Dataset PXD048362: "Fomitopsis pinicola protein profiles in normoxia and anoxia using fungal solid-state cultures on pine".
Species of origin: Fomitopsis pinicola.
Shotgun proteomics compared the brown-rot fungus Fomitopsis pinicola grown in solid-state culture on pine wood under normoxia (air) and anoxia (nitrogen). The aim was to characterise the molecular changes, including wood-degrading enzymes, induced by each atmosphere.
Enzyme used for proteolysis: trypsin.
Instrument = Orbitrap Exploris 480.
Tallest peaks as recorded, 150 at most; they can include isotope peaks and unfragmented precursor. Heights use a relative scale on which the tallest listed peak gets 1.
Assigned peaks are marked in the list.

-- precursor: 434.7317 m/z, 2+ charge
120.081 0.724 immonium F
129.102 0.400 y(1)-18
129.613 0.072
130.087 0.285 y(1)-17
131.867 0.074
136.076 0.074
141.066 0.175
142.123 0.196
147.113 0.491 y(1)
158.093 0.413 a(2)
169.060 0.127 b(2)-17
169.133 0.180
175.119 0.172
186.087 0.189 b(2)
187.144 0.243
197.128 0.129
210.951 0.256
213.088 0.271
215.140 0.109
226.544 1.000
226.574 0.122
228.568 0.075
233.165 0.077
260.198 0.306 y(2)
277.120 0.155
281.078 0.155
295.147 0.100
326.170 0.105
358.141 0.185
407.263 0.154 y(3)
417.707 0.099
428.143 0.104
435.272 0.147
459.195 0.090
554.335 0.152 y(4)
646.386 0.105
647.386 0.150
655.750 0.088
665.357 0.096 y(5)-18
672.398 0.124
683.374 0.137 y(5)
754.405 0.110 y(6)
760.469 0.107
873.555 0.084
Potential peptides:
#1 NAEFFLK 99%
PTMs: none
Molecular formula: C42H61N9O11
Matched intensity: 42%
Bonds covered: 6 of 6
Protein: rRNA 2'-O-methyltransferase fibrillarin (FOMPIDRAFT_1168642, S8DS06)
Residues: 249-255
Order not fixed by the main ion series: none